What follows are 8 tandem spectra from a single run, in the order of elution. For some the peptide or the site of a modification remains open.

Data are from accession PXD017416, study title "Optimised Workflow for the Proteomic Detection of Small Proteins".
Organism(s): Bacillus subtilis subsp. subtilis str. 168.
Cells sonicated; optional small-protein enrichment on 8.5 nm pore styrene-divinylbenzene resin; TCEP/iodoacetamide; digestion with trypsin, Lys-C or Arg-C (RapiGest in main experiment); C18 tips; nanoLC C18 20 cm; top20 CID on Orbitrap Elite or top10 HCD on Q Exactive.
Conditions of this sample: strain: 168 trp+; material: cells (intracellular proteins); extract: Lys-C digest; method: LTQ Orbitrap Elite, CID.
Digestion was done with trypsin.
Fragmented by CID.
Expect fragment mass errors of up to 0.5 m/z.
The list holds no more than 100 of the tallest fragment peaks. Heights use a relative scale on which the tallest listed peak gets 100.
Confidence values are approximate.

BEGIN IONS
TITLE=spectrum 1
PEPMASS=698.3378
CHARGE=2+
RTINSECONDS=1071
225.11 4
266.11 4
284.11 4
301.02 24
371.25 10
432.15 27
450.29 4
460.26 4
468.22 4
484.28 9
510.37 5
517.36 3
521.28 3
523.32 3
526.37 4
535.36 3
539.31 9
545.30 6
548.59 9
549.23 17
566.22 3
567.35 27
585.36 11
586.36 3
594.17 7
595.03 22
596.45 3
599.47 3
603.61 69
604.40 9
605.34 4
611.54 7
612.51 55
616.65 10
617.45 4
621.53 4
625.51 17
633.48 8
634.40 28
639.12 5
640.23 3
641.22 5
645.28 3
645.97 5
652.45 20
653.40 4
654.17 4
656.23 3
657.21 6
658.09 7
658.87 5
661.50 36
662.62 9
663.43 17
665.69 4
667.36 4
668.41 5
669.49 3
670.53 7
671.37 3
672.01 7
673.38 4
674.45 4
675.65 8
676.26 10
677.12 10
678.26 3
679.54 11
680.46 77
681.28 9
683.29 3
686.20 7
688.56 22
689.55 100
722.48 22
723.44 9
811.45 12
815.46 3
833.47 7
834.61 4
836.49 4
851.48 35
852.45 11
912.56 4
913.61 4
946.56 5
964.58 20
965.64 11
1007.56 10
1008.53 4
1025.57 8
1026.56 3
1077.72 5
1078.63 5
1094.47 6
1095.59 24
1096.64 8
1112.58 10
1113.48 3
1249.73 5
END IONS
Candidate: D[+57.0215]QMIEHTISHK
Assignment confidence: 45%
Runners-up: [+57.0215]-DQMIEHTISHK, probability 25%
Positional isomers that this scan does not fully resolve.
Annotated peaks (top candidate):
- 371.25: y3
- 484.28: y4
- 585.36: y5
- 722.48: y6
- 851.48: y7
- 964.58: y8
- 1095.59: y9
- 548.59: y9²⁺
- 612.51: y10²⁺
- 301.02: b2
- 432.15: b3
- 545.30: b4
- 811.45: b6
- 912.56: b7
- 1025.57: b8
- 1112.58: b9
- 1249.73: b10
- 625.51: b10²⁺
- 567.35: y5-H2O
- 833.47: y7-H2O
- 946.56: y8-H2O
- 539.31: y9-H2O²⁺
- 603.61: y10-H2O²⁺
- 656.23: b5-H2O
- 657.21: b5-NH3
- 1007.56: b8-H2O
- 1094.47: b9-H2O
- 517.36: a4
- 689.55: parent-H2O²⁺
- 586.36: y5+i
- 723.44: y6+i
- 834.61: y7-H2O+i
- 852.45: y7+i
- 965.64: y8+i
- 1026.56: b8+i
- 1096.64: y9+i
- 1113.48: b9+i

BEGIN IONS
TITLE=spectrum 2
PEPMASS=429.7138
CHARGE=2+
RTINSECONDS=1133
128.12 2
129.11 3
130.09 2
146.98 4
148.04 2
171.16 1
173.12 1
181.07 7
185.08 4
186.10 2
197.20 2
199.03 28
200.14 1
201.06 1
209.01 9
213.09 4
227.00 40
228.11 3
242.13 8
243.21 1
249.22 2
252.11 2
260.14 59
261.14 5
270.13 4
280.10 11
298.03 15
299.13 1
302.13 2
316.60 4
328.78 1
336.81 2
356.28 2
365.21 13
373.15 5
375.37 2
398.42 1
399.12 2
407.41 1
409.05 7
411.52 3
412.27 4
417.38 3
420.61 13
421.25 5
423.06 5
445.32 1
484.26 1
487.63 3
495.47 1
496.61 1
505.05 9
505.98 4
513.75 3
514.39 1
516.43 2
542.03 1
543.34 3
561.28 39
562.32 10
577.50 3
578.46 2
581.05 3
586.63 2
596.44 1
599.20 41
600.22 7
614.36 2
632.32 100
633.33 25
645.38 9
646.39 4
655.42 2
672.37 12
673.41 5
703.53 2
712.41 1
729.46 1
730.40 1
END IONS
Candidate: [+26.0157]-EAAEGDLK
Assignment confidence: 85%
Precursor mass error: -0.0 ppm | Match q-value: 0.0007 | Protein match: Glyceraldehyde-3-phosphate dehydrogenase 1 (gapA, P09124)
Annotated peaks:
- 146.98: y1
- 260.14: y2
- 561.28: y5
- 632.32: y6
- 316.60: y6²⁺
- 227.00: b2
- 298.03: b3
- 599.20: b6
- 129.11: y1-H2O
- 242.13: y2-H2O
- 209.01: b2-H2O
- 280.10: b3-H2O
- 409.05: b4-H2O
- 199.03: a2
- 270.13: a3
- 399.12: a4
- 420.61: parent-H2O²⁺
- 562.32: y5+i
- 600.22: b6+i
- 633.33: y6+i

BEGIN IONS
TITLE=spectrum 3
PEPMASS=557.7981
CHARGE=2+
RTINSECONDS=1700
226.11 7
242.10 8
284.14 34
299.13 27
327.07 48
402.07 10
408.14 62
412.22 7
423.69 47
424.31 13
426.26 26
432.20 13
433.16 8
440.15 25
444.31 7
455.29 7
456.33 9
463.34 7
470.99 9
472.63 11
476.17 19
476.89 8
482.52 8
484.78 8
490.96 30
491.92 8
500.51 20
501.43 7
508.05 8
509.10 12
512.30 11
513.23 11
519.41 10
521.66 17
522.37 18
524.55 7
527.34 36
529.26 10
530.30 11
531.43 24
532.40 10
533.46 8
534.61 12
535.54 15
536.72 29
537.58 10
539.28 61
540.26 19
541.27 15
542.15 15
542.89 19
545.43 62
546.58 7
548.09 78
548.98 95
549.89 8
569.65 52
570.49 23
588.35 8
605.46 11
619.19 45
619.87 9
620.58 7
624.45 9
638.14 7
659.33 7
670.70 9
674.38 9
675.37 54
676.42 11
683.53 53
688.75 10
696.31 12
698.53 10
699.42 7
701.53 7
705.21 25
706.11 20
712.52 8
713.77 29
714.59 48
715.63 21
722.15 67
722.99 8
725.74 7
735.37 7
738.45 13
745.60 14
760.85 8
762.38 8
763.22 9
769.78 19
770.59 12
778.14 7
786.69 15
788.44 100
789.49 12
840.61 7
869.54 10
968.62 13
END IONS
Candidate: [+26.0157]-YHLSGEGVVK
Assignment confidence: 75%
Annotated peaks:
- 402.07: y4
- 531.43: y5
- 588.35: y6
- 675.37: y7
- 788.44: y8
- 463.34: y9²⁺
- 327.07: b2
- 440.15: b3
- 527.34: b4
- 869.54: b8
- 968.62: b9
- 299.13: a2
- 412.22: a3
- 548.98: parent-H2O²⁺
- 532.40: y5+i
- 676.42: y7+i
- 789.49: y8+i

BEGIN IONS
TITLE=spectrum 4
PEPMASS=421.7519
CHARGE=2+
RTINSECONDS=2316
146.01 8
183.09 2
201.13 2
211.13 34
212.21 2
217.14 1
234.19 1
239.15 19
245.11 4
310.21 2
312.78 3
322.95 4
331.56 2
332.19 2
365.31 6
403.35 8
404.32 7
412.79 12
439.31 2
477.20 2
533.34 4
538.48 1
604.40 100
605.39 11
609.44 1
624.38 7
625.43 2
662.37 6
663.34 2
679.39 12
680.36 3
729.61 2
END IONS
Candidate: unidentified

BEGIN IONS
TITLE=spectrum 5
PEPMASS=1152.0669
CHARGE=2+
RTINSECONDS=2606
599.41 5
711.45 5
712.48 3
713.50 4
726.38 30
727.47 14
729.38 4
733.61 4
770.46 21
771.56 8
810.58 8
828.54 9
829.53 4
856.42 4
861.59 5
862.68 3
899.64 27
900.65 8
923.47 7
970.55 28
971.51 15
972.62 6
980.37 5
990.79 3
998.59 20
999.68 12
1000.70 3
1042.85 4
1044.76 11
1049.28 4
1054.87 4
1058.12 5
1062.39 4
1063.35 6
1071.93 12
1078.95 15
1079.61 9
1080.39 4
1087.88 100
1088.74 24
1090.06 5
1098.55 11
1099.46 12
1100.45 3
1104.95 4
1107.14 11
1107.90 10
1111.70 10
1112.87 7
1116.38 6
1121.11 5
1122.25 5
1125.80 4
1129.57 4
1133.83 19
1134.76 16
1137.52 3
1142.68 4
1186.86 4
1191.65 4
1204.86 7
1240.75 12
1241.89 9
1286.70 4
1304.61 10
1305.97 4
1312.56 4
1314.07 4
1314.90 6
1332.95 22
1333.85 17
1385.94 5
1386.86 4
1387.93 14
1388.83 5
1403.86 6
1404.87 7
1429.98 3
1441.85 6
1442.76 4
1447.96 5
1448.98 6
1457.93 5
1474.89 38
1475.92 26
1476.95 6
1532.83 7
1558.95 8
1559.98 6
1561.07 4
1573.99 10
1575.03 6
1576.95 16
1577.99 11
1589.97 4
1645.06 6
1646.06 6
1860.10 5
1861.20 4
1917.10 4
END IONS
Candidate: SFRGYDEDEVNEFLAQVRK selected as M+1
Assignment confidence: 90%
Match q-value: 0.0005 | Protein match: Septum site-determining protein DivIVA (divIVA, P71021)
Annotated peaks:
- 861.59: y7
- 990.79: y8
- 1332.95: y11
- 1447.96: y12
- 1576.95: y13
- 726.38: b6
- 970.55: b8
- 1099.46: b9
- 1312.56: b11
- 1441.85: b12
- 1087.88: y9-NH3
- 1186.86: y10-NH3
- 1314.90: y11-H2O
- 1429.98: y12-H2O
- 1558.95: y13-H2O
- 727.47: b6+i
- 862.68: y7+i
- 971.51: b8+i
- 1088.74: y9-NH3+i
- 1100.45: b9+i
- 1333.85: y11+i
- 1442.76: b12+i
- 1577.99: y13+i

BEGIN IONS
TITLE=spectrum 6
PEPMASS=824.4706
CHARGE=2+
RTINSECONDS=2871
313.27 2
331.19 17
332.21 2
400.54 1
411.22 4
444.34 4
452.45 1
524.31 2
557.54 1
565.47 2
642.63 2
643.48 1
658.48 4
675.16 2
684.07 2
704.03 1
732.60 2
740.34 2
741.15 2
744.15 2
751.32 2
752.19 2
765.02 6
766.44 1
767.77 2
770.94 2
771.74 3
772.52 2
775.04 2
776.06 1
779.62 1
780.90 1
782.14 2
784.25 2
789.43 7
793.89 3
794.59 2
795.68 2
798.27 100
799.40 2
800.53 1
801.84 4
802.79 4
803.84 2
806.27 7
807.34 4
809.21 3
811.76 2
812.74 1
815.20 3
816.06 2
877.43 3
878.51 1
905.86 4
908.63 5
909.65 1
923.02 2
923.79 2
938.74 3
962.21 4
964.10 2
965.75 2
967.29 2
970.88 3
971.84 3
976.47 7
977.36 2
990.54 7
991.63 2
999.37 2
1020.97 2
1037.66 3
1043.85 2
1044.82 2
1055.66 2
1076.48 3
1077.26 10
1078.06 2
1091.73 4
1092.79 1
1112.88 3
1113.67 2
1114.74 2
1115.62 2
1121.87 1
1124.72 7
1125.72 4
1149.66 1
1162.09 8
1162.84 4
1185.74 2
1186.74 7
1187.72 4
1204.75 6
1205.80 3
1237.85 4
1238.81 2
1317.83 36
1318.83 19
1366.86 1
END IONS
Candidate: [+26.0157]-AALELSEHITLIPSK
Assignment confidence: 85%
Precursor mass error: +1.4 ppm | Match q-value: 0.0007 | Protein match: Uncharacterized protein YdfG (ydfG, P96684)
Annotated peaks:
- 331.19: y3
- 444.34: y4
- 658.48: y6
- 908.63: y8
- 1037.66: y9
- 1124.72: y10
- 1237.85: y11
- 684.07: y12²⁺
- 411.22: b4
- 877.43: b8
- 990.54: b9
- 1091.73: b10
- 1204.75: b11
- 1317.83: b12
- 1186.74: b11-H2O
- 878.51: b8+i
- 909.65: y8+i
- 991.63: b9+i
- 1092.79: b10+i
- 1125.72: y10+i
- 1187.72: b11-H2O+i
- 1205.80: b11+i
- 1238.81: y11+i
- 1318.83: b12+i

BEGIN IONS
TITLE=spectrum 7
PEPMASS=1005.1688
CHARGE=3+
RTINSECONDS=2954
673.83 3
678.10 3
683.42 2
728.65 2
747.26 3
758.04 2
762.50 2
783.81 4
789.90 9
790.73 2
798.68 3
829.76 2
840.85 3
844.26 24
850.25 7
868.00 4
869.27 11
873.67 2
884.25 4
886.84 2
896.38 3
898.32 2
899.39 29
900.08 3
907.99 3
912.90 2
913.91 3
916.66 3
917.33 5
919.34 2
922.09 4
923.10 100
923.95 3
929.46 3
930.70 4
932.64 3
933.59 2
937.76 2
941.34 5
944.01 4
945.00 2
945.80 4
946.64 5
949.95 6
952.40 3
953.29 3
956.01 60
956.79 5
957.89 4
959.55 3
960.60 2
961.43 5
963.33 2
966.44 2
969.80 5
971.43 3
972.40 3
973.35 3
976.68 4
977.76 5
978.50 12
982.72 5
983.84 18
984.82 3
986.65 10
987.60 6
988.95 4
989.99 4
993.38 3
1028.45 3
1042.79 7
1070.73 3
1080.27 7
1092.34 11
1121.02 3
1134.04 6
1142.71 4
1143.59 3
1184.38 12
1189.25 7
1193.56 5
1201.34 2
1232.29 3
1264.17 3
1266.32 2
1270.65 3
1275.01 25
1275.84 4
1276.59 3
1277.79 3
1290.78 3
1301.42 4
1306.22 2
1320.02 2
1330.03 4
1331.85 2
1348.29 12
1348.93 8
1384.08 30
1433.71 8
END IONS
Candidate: KRDTSAGIDTTSIFSRPSYVTTYFAVE selected as M+1
Assignment confidence: 99%
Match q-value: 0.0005 | Protein match: Heme-degrading monooxygenase HmoB (hmoB, P38049)
Annotated peaks:
- 929.46: y8
- 869.27: b16²⁺
- 1275.01: b23²⁺
- 1348.29: b24²⁺
- 899.39: b24³⁺
- 1384.08: b25²⁺
- 923.10: b25³⁺
- 956.01: b26³⁺
- 1184.38: b22-H2O²⁺
- 789.90: b22-H2O³⁺
- 844.26: b23-H2O³⁺

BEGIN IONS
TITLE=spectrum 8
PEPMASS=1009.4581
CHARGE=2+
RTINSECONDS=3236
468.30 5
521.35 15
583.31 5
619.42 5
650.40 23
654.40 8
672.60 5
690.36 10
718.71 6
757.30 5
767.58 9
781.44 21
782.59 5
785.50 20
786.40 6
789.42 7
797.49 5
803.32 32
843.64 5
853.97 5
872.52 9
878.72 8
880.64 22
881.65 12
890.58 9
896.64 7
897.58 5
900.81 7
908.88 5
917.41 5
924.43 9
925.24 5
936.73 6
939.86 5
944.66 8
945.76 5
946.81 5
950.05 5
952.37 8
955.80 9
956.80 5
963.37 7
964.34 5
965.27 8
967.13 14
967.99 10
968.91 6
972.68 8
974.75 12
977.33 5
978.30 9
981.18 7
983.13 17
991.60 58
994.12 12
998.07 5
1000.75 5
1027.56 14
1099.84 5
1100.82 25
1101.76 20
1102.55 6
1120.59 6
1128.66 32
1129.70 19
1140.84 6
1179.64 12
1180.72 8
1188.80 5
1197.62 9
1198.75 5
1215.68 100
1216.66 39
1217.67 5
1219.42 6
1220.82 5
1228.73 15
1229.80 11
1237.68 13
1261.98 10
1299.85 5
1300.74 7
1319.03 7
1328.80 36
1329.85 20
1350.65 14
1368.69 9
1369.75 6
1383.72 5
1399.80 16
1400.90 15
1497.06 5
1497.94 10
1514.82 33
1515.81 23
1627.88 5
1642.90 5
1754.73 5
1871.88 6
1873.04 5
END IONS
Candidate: N[+0.9840]SSTIDALSTM[+15.9949]VMEGSMVK
Assignment confidence: 90%
Precursor mass error: -1.8 ppm | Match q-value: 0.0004 | Protein match: Glyceraldehyde-3-phosphate dehydrogenase 1 (gapA, P09124)
Annotated peaks:
- 521.35: y5
- 650.40: y6
- 781.44: y7
- 880.64: y8
- 1027.56: y9
- 1128.66: y10
- 1215.68: y11
- 1328.80: y12
- 1399.80: y13
- 1514.82: y14
- 1627.88: y15
- 619.42: b6
- 690.36: b7
- 803.32: b8
- 890.58: b9
- 991.60: b10
- 1237.68: b12
- 1368.69: b13
- 1871.88: b18
- 1197.62: y11-H2O
- 785.50: b8-H2O
- 872.52: b9-H2O
- 1120.59: b11-H2O
- 1350.65: b13-H2O
- 1000.75: parent-H2O²⁺
- 782.59: y7+i
- 881.65: y8+i
- 1129.70: y10+i
- 1198.75: y11-H2O+i
- 1216.66: y11+i
- 1329.85: y12+i
- 1369.75: b13+i
- 1400.90: y13+i
- 1515.81: y14+i
- 1873.04: b18+i